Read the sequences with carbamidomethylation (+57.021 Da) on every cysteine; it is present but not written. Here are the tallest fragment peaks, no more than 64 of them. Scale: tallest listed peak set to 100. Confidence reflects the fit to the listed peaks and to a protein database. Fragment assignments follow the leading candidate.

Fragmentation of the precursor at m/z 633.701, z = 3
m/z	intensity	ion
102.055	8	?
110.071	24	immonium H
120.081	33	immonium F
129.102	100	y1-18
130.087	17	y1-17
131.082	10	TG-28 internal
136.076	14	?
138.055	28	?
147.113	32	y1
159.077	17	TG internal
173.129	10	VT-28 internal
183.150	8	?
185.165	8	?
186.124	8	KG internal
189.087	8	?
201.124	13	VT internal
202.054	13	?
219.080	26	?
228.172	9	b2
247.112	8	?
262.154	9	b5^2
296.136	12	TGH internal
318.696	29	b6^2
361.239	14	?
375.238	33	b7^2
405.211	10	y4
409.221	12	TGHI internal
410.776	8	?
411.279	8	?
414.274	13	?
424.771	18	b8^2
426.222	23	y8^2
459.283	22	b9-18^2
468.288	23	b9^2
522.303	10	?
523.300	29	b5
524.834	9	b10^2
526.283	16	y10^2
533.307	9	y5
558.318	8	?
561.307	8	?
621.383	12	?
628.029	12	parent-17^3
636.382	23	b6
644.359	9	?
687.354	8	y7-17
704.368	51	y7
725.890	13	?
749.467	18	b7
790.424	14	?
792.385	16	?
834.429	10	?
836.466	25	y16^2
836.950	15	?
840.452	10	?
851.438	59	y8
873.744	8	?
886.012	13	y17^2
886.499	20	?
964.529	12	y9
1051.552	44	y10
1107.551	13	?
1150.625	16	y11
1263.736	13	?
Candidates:
- KVTGHILVSLFGNKGNSK	99%
Modifications: none; Formula: C85H143N25O24; Calculated mass: 1898.0738 Da; Matched intensity: 70%; Cleavages seen: 12 of 17; Protein match: Pancreatic triacylglycerol lipase (PNLIP, P16233); Location: 367-384; Observed mass: 1898.081 Da; Order not fixed by the main ion series: T3-H5, G12-N13, G15-S17

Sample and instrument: The analysed material came from Homo sapiens. Digest: trypsin. Method used for fragmentation: HCD.